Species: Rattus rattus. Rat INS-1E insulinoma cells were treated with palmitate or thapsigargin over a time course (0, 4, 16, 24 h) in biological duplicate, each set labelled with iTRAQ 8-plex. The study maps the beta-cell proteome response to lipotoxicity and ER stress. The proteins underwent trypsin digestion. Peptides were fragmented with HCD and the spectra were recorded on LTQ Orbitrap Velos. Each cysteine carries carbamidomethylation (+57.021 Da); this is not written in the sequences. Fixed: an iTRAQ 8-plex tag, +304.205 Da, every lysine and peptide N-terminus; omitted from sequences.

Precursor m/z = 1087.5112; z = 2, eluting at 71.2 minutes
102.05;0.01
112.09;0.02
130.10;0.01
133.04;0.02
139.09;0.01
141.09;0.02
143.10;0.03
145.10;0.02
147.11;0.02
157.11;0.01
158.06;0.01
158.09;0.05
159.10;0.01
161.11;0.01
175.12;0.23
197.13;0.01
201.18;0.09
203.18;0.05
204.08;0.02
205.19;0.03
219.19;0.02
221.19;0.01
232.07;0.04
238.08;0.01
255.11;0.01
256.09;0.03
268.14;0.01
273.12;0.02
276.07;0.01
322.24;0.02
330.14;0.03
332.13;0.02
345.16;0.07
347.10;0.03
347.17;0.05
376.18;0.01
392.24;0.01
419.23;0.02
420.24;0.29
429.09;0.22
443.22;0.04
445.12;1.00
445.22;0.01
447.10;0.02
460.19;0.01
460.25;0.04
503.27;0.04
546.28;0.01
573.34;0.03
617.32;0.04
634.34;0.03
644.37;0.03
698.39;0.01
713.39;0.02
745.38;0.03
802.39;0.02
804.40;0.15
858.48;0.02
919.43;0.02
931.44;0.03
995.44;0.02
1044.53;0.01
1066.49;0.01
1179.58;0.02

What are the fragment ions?
175.12 [y1+], 347.17 [y3+], 460.25 [y4+], 573.34 [y5+], 644.37 [y6+], 804.40 [y7+], 919.43 [y8+], 1066.49 [y9+], 1179.58 [y10+], 420.24 [b1+], 995.44 [b6+], 157.11 [y1-H2O+], 158.09 [y1-NH3+], 273.12 [y2-NH3+], 330.14 [y3-NH3+], 443.22 [y4-NH3+], 503.27 [b2-CH4SO+], 617.32 [b3-CH4SO+], 745.38 [b4-CH4SO+], 802.39 [b5-CH4SO+], 931.44 [b6-CH4SO+], 1044.53 [b7-CH4SO+], 392.24 [a1+], 345.16 [int CAL], 347.10 [int DCA], 376.18 [int LFD], 460.19 [int DCAL], 102.05 [immonium E], 112.09 [immonium R-NH3], 133.04 [immonium C(cam)]

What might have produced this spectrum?
DM[Oxidation]NQGELFDCALLGDR (confidence 99%)

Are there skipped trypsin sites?
No missed sites.

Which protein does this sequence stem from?
Deubiquitinating protein VCPIP1 (Vcpip1, Q8CF97, Rattus norvegicus), residues 150 to 165.

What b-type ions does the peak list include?
b1 and b6.

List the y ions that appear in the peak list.
y1, y3, y4, y5, y6, y7, y8, y9 and y10.